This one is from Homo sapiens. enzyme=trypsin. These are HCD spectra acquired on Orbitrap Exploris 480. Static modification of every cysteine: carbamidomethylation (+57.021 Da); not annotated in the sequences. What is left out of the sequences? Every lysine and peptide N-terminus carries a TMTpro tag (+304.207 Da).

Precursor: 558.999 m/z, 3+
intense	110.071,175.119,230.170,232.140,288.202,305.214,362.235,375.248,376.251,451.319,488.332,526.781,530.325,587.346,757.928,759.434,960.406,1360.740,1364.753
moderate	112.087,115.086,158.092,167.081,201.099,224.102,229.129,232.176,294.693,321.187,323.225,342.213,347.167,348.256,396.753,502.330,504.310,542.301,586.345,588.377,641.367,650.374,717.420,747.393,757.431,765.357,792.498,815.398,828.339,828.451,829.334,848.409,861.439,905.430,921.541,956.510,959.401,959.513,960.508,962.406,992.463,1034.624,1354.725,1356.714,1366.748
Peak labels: 110.071 -> immonium H, 112.087 -> immonium R-NH3, 158.092 -> y1-NH3, 175.119 -> y1, 305.214 -> tag ion, 321.187 -> b4²⁺, 348.256 -> a1, 376.251 -> b1, 396.753 -> y5²⁺, 504.310 -> b3, 586.345 -> y8²⁺, 641.367 -> b4, 650.374 -> y10²⁺, 792.498 -> y5, 921.541 -> y6, 1034.624 -> y7
Possible identities:
1) AGAHLQ[Deamidated]GGAKR | 99%
Modifications: deamidation on Q6 | Chemical formula: C60[13C]14H125N19[15N]4O20 | Calculated monoisotopic mass: 1673.9822 Da | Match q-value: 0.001 | Protein match: Glyceraldehyde-3-phosphate dehydrogenase (GAPDH, P04406) | Position in protein: 108-118 | Protein's organism: Homo sapiens | Observed mass: 1673.975 Da | Order not shown by the fragments: G2-A3, G7-K10